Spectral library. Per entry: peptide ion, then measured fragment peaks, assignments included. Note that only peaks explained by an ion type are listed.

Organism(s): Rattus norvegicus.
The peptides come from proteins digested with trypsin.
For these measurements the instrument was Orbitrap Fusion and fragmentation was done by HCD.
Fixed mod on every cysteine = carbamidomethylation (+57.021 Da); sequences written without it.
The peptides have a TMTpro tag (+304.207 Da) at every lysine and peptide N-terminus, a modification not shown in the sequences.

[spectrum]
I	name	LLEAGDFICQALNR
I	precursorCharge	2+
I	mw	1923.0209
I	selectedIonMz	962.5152
(120.081,0.21) [Imm-F]
(175.119,0.40) [y1]
(244.093,0.07) [internal-AGD]
(272.135,0.11) [y2-NH3]
(289.097,0.16) [internal-CQ]
(289.162,0.10) [y2]
(305.214,0.52) [tag ion]
(360.133,0.15) [internal-CQA]
(390.304,0.45) [a1]
(402.246,0.08) [y3]
(418.298,1.00) [b1]
(473.283,0.11) [y4]
(503.387,0.05) [a2]
(531.383,0.29) [b2]
(601.342,0.06) [y5]
(632.430,0.06) [a3]
(660.425,0.36) [b3]
(731.462,0.10) [b4]
(761.372,0.11) [y6]
(903.510,0.29) [b6]
(1021.525,0.55) [y8]
(1050.578,0.14) [b7]
(1051.582,0.17) [b7 M+1]
(1136.548,0.05) [y9]
(1163.659,0.05) [b8]
(1193.574,0.08) [y10]
(1264.610,0.24) [y11]
(1265.613,0.35) [y11 M+1]
(1393.652,0.09) [y12]
(1506.733,0.07) [y13]
Certainty: 99%

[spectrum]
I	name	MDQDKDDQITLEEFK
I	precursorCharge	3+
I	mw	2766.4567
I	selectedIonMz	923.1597
(120.081,0.08) [Imm-F]
(305.214,0.65) [tag ion]
(408.260,0.11) [a1]
(436.255,0.30) [b1]
(451.320,1.00) [y1]
(551.281,0.69) [b2]
(598.388,0.75) [y2]
(613.838,0.08) [b5²⁺]
(671.351,0.25) [b6²⁺]
(709.420,0.09) [y3-H2O]
(727.430,0.53) [y3]
(728.864,0.82) [b7²⁺]
(792.893,0.75) [b8²⁺]
(794.367,0.47) [b4]
(838.462,0.10) [y4-H2O]
(849.435,0.43) [b9²⁺]
(856.472,0.52) [y4]
(890.954,0.27) [b10-H2O²⁺]
(899.959,0.12) [b10²⁺]
(947.497,0.11) [b11-H2O²⁺]
(969.556,0.30) [y5]
(987.553,0.14) [y11²⁺]
(1021.023,0.11) [b12²⁺]
(1021.527,0.15) [b12²⁺ M+1]
(1070.604,0.47) [y6]
(1085.544,0.09) [b13²⁺]
(1183.687,0.10) [y7]
(1426.774,0.09) [y9]
(1456.724,0.08) [b7]
Certainty: 99%

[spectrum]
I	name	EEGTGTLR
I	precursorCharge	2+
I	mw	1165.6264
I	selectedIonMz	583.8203
(157.108,0.05) [y1-H2O]
(158.092,0.17) [y1-NH3]
(175.119,1.00) [y1]
(271.176,0.21) [y2-NH3]
(288.203,0.11) [y2]
(305.214,0.05) [tag ion]
(406.262,0.05) [a1]
(429.245,0.06) [y4-NH3]
(434.257,0.20) [b1]
(446.272,0.09) [y4]
(547.319,0.05) [y5]
(563.299,0.13) [b2]
(574.815,0.10) [precursor-H2O²⁺]
(604.341,0.60) [y6]
(620.321,0.14) [b3]
(693.374,0.03) [a4]
(715.373,0.04) [y7-H2O]
(721.368,0.11) [b4]
(733.383,0.36) [y7]
(778.390,0.23) [b5]
(851.442,0.08) [a6]
(861.426,0.15) [b6-H2O]
(879.437,0.24) [b6]
Certainty: 99%

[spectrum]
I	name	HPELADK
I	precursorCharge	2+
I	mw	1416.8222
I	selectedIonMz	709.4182
(199.108,0.04) [internal-PE-CO]
(227.103,0.08) [internal-PE]
(305.214,0.38) [tag ion]
(340.187,0.05) [internal-PEL]
(411.225,0.02) [internal-PELA]
(414.278,0.71) [a1]
(442.273,1.00) [b1]
(451.320,0.46) [y1]
(526.251,0.05) [internal-PELAD]
(539.327,0.02) [b2]
(566.347,0.15) [y2]
(637.384,0.17) [y3]
(640.373,0.02) [a3]
(668.369,0.11) [b3]
(750.468,0.11) [y4]
(753.458,0.03) [a4]
(781.453,0.07) [b4]
(852.490,0.05) [b5]
(879.512,0.05) [y5]
(958.553,0.04) [y6-H2O]
(967.516,0.07) [b6]
(976.563,0.67) [y6]
Certainty: 99%